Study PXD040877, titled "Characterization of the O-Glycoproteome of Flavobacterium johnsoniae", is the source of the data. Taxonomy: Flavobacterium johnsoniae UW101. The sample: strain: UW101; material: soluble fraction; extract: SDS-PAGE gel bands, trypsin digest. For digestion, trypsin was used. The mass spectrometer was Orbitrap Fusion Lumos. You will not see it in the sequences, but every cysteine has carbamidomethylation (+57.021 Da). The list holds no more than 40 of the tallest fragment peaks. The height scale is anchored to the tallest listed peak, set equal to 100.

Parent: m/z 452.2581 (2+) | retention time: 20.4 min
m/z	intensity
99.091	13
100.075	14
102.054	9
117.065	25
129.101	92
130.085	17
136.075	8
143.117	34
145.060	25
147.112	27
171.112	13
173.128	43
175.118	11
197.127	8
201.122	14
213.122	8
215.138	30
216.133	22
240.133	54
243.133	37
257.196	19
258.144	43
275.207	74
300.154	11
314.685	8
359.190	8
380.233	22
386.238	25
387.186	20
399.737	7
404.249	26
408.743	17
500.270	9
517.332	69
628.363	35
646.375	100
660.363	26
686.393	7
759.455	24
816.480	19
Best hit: SGLEIEKK (0.99)
Molecular formula: C39H70N10O14
Monoisotopic mass: 902.5073 Da
Intensity explained: 84%
Backbone bonds with an ion: 7 of 7
From protein: L-aspartate oxidase (Fjoh_4056, A5FCK2)
Location: 131-138
Protein's organism: Flavobacterium johnsoniae
Measured neutral mass: 902.502 Da
Order not fixed by the main ion series: none
Ions assigned: y1+ 147.112; y2+ 275.207; y3+ 404.249; y4+ 517.332; y5+ 646.375; y6+ 759.455; y6++ 380.233; y7+ 816.480; y7++ 408.743; b2+ 145.060; b3+ 258.144; b4+ 387.186; b5+ 500.270; y1-H2O+ 129.101; y1-NH3+ 130.085; y2-H2O+ 257.196; y3-H2O+ 386.238; y5-H2O+ 628.363; y5-H2O++ 314.685; y7-H2O++ 399.737; b3-H2O+ 240.133; a2+ 117.065; a4+ 359.190; int GL-CO 143.117; int GL 171.112; int LE-CO 215.138; int LE 243.133; int GLE 300.154; E immonium 102.054